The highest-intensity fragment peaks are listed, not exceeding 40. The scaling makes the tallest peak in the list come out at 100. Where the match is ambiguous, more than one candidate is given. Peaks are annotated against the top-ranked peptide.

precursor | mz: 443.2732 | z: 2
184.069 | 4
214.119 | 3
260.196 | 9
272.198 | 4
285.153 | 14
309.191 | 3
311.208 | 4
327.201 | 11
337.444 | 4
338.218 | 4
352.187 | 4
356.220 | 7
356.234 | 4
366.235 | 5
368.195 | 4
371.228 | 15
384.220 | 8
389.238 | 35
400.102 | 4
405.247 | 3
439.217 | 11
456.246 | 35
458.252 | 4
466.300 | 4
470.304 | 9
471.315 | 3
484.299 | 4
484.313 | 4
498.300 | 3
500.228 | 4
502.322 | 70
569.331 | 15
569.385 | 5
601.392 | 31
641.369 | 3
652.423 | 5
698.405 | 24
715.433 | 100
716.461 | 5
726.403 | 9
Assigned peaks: 260.196: y2 +IK, 389.238: y3 +E, 502.322: y4 +I, 601.392: y5 +V, 715.433: y6 +N, 285.153: b3 +GIN, 384.220: b4 +V, 371.228: y3-H2O, 484.313: y4-H2O, 698.405: y6-NH3, 214.119: internal-NV, 327.201: internal-INV, 456.246: internal-NVIE
Peptide: GINVIEIK
ID confidence: confident
Modified residues: none | Elemental formula: C40H72N10O12 | Calculated mass: 884.5331 Da | Precursor mass error: -1.4 ppm | Explained intensity: 72% | Bond coverage: 5 of 7 | From protein: TonB-dependent Receptor Plug Domain (SAMN05444388_101504, A0A1M5GPF1) | Residues: 210-217 | Measured neutral mass: 884.532 Da

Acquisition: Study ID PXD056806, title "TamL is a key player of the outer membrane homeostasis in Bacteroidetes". Source organism: Flavobacterium johnsoniae. The sample: medium: CYE medium. enzyme=trypsin. Spectra from timsTOF Pro.